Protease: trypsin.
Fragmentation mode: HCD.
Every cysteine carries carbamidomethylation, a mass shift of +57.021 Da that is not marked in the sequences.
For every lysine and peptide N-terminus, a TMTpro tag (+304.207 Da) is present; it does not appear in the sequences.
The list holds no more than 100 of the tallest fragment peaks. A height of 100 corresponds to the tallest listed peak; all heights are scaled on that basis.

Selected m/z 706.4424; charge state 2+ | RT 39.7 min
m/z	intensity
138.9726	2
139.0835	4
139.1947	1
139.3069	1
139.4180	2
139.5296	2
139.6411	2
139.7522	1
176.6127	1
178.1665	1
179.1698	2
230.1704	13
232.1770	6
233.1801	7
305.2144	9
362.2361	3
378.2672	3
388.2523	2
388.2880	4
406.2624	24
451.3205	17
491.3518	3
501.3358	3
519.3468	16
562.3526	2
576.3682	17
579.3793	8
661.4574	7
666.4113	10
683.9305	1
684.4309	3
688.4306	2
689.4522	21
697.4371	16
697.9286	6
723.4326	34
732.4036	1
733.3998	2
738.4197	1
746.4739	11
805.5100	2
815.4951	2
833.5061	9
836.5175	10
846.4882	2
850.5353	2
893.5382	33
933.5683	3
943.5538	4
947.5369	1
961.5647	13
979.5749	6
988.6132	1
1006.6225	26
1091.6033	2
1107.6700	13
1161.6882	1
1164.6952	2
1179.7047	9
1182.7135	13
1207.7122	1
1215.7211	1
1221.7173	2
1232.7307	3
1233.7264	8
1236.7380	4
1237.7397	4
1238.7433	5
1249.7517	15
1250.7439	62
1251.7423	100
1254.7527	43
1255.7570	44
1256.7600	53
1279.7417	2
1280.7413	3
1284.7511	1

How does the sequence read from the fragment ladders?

The precursor sits at m/z 706.4424 with charge 2+, so the neutral mass is 1410.870 Da.

y series (read from the C-terminus; start 19.018, water plus a proton):
y1 451.3205: +432.3027 = K(+304.21)
y2 579.3793: +128.0588 = Q
y3 666.4113: +87.0320 = S
y4 723.4326: +57.0213 = G
y5 836.5175: +113.0849 = L/I
y6 893.5382: +57.0207 = G
y7 1006.6225: +113.0843 = L/I
The whole peptide (MH+) lies 405.26 above the last y ion, matching T with the terminal +304.21

The b series goes from the N-terminus, and its starting value is a proton (1.007):
b1 406.2624: +405.2551 = T with the terminal +304.21
b2 519.3468: +113.0844 = L/I
b3 576.3682: +57.0214 = G
b4 689.4522: +113.0840 = L/I
b5 746.4739: +57.0217 = G
b6 833.5061: +87.0322 = S
b7 961.5647: +128.0586 = Q
Taking water and the last b ion from MH+ leaves 432.30 = K(+304.21)

The matching sequence is TLGLGSQK, which has a calculated mass of 1410.869 Da. The mass differences alone cannot distinguish L from I.

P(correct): 99%
Peaks accounted for: 305.2144 = tag ion; 378.2672 = a1; 406.2624 = b1; 451.3205 = y1; 491.3518 = a2; 501.3358 = b2-H2O; 519.3468 = b2; 562.3526 = y2-NH3; 576.3682 = b3; 579.3793 = y2; 661.4574 = a4; 666.4113 = y3; 689.4522 = b4; 697.4371 = prec-H2O++; 697.9286 = prec-NH3++; 723.4326 = y4; 746.4739 = b5; 805.5100 = a6; 815.4951 = b6-H2O; 833.5061 = b6; 836.5175 = y5; 893.5382 = y6; 933.5683 = a7; 943.5538 = b7-H2O; 961.5647 = b7; 988.6132 = y7-H2O; 1006.6225 = y7